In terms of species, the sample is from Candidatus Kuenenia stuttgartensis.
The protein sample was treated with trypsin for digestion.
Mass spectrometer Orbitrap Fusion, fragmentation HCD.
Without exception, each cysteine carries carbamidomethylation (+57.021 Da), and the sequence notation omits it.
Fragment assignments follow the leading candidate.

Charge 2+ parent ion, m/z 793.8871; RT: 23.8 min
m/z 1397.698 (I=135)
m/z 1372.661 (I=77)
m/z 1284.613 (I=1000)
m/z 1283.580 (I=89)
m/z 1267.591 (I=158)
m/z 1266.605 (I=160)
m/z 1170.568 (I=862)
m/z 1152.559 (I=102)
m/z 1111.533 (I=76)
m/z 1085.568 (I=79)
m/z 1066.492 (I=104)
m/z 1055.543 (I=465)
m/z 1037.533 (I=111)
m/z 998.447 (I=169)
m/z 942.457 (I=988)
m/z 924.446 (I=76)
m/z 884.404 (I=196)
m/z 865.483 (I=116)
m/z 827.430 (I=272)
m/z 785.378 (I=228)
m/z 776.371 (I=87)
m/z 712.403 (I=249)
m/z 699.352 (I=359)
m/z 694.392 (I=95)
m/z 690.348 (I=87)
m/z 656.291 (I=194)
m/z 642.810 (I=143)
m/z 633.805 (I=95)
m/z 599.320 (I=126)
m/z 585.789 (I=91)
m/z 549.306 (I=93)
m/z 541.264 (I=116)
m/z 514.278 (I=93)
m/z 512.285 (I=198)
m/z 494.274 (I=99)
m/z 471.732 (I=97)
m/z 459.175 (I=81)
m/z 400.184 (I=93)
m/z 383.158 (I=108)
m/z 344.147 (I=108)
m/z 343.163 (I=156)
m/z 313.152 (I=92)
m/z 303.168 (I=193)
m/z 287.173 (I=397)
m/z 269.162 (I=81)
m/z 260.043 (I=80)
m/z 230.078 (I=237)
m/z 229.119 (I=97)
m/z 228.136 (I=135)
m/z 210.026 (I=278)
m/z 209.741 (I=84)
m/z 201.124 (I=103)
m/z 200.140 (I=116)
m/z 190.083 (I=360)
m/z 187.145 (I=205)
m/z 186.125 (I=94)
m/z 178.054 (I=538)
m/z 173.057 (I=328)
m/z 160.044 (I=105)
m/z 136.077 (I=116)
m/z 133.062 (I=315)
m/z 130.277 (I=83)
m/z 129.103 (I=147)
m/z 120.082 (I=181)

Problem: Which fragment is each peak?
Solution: 133.06 is y1 +N | 190.08 is y2 +G | 303.17 is y3 +L | 186.13 is b2 +KG | 287.17 is b3 +T | 512.29 is b6 +PGA | 599.32 is b7 +S | 712.40 is b8 +I | 827.43 is b9 +D | 942.46 is b10 +D | 471.73 is b10^2+ | 1055.54 is b11 +I | 1170.57 is b12 +D | 585.79 is b12^2+ | 1284.61 is b13 +N | 642.81 is b13^2+ | 1397.70 is b14 +L | 699.35 is b14^2+ | 173.06 is y2-NH3 | 400.18 is y4-NH3 | 1283.58 is y13-NH3 | 269.16 is b3-H2O | 494.27 is b6-H2O | 694.39 is b8-H2O | 924.45 is b10-H2O | 1037.53 is b11-H2O | 1152.56 is b12-H2O | 1266.61 is b13-H2O | 1267.59 is b13-NH3 | 633.81 is b13-H2O^2+ | 690.35 is b14-H2O^2+ | 785.38 is precursor-NH3^2+ | 200.14 is internal-NL-CO | 201.12 is internal-SI | 228.14 is internal-NL | 229.12 is internal-ID | 230.08 is internal-DN | 313.15 is internal-GTPG | 343.16 is internal-IDN | 344.15 is internal-IDD | 459.18 is internal-DDID | 541.26 is internal-PGASID

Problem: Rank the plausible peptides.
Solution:
  KGTPGASIDDIDNLGN, firm

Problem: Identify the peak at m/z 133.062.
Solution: The signal at m/z 133.062 is annotated y1: the last residue (N), charge 1+.

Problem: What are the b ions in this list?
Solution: b2, b3, b6, b7, b8, b9, b10, b11, b12, b13 and b14.